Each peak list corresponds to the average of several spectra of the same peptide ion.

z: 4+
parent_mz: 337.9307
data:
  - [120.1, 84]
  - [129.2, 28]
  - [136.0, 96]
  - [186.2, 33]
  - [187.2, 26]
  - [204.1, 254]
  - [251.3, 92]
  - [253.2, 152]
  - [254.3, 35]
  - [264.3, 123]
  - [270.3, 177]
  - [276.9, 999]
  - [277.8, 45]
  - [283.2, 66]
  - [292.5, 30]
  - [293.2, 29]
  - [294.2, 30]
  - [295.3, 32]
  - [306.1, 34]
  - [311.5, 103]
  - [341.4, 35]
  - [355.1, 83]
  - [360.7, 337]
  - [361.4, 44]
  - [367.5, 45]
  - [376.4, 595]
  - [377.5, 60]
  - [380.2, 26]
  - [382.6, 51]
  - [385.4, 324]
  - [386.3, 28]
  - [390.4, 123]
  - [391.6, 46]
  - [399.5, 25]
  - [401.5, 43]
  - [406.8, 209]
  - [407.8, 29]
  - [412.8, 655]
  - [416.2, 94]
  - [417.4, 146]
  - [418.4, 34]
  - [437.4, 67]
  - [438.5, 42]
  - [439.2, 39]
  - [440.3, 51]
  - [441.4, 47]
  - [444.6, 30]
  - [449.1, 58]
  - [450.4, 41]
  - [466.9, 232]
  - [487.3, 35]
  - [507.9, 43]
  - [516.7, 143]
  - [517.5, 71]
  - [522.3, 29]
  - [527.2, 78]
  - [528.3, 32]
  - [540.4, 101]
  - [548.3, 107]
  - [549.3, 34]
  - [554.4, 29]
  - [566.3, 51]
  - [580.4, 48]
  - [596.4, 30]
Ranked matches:
1. LRFYEIHADGK 99%
Mods: none; Chemical formula: C62H93N17O17; Theoretical neutral mass: 1347.6935 Da; Matched intensity: 49%; Organism: Schizosaccharomyces pombe
Peak annotations: 120.1 imm. F | 204.1 y_2 | 253.2 b_2-NH3 | 264.3 y_5++ | 270.3 b_2 | 360.7 y_9+++ | 376.4 y_7-H2O++ | 385.4 y_7++ | 390.4 y_4 | 412.8 y_10+++ | 417.4 b_3 | 418.4 b_3 isotope | 466.9 y_8++ | 540.4 y_9++ | 580.4 b_4

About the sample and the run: Sample origin: Schizosaccharomyces pombe. MS/MS fragmentation: CID. The fragment scans are low resolution (about ±0.5 m/z).